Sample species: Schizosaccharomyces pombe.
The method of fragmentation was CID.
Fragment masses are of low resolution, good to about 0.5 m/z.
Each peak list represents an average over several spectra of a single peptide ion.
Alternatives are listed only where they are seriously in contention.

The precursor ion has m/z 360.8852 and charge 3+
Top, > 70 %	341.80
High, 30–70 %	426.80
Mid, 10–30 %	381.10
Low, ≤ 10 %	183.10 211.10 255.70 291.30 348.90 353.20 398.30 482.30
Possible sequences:
1. EVGITALHIK (0.99)
Bond coverage: 4 of 9 | Residues whose order the peaks leave open: E1-V2, G3-I4, L7-K10
Ions assigned:
b2-H2O 211.10
y4^2 255.70
y5^2 291.30
y6^2 341.80
b4-H2O 381.10
y8^2 426.80